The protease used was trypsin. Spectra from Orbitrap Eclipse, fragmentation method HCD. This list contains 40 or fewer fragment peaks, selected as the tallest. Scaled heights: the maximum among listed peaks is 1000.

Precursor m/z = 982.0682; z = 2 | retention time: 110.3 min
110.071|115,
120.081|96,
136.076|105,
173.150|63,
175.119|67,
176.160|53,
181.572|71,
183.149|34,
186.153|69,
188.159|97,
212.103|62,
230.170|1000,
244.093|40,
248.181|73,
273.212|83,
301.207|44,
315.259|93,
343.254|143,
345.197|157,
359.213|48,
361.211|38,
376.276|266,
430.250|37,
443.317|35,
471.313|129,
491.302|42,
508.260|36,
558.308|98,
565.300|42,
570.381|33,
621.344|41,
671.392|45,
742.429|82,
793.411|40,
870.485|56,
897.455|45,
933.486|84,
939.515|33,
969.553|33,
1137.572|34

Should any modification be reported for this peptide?
Yes, a TMT 6/10/11-plex tag on the N-terminus and a TMT 6/10/11-plex tag on K13.

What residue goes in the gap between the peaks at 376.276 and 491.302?
The match is aspartate (D): gap 115.026, residue mass 115.027.

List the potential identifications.
[+229.1629]-LQVGDQVQLYVDK[+229.1629] - 0.99

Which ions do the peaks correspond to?
376.28 (y1) | 491.30 (y2) | 343.25 (b1) | 471.31 (b2) | 570.38 (b3) | 742.43 (b5) | 870.49 (b6) | 969.55 (b7) | 315.26 (a1) | 443.32 (a2) | 136.08 (immonium Y) | 230.17 (tag ion)

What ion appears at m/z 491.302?
It is y2 at m/z 491.302: the last 2 residues (DK), charge 1+.

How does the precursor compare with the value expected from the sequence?
With a calculated m/z of 982.0669, the error comes to +1.4 ppm.

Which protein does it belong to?
Alanine--tRNA ligase, mitochondrial (Aars2, Q14CH7), residues 605 to 617.

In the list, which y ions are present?
y1 and y2.